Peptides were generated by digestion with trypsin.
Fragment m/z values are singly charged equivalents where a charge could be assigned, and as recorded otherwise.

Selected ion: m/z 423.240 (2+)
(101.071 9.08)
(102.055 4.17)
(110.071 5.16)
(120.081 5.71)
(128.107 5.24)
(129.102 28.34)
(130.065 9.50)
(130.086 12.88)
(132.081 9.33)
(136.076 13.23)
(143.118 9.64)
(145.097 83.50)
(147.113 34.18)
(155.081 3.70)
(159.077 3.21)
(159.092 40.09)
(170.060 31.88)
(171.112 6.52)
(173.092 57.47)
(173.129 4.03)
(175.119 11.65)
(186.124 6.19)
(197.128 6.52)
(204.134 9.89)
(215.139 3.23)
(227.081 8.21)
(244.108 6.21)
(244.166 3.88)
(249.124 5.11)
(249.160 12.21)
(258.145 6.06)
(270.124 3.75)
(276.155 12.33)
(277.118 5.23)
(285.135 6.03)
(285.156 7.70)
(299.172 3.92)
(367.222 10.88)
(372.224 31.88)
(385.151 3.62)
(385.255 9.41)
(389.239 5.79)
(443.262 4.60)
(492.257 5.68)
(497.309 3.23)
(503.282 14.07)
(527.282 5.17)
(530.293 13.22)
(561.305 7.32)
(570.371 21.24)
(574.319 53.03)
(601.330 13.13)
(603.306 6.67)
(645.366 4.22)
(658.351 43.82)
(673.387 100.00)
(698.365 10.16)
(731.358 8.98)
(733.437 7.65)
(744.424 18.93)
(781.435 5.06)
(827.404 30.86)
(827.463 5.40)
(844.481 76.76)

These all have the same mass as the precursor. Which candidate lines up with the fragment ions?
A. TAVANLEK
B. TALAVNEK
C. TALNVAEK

A, which is TAVANLEK.

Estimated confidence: very high, 99%
Fragment matches:
immonium E	102.055
y1-H2O	129.102
y1-NH3	130.086
a2	145.097
y1	147.113
b2-H2O	155.081
b2	173.092
a3	244.166
y2-H2O	258.145
y2	276.155
int VAN	285.156
int ANL	299.172
y3	389.239
y4	503.282
y5	574.319
y6	673.387
y7	744.424